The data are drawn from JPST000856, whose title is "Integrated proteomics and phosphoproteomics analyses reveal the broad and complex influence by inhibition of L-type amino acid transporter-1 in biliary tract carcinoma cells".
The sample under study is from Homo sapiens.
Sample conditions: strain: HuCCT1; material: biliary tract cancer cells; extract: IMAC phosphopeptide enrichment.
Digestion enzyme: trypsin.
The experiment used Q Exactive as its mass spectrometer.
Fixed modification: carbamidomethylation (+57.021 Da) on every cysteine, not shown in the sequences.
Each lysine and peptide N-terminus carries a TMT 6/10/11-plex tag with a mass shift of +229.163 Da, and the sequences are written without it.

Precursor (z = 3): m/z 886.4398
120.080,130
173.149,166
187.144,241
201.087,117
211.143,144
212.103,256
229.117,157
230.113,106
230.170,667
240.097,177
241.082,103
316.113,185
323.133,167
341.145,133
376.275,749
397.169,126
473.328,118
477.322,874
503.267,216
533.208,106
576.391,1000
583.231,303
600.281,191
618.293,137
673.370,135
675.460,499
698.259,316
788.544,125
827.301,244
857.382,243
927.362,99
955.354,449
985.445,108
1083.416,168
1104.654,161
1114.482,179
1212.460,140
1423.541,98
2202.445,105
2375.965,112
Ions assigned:
ion	m/z
y(3)	576.391
y(2)	477.322
y(1)	376.275
intact tag	230.170
y(4)	675.460
b(6)	955.354
b(4)	698.259
b(3)	583.231
internal QT-H2O	212.103
b(5)	827.301
b(6)-H3PO4	857.382
b(4)-H3PO4	600.281
internal AED	316.113
b(8)-H3PO4	1114.482
b(7)	1083.416
internal DL	229.117
b(8)	1212.460
b(1)	397.169
y(5)	788.544
internal AE	201.087
b(7)-H3PO4	985.445
internal QT	230.113
a(6)	927.362
Top hit: S(ph)GEDEQQEQTIAEDLVVTK
Posterior probability: 0.99
PTMs: phosphorylation on S1
Monoisotopic mass: 2656.2886 Da
Precursor mass error: +3.4 ppm
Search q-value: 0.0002
Measured neutral mass: 2656.298 Da
Order not shown by the fragments: G2-E3, Q9-D14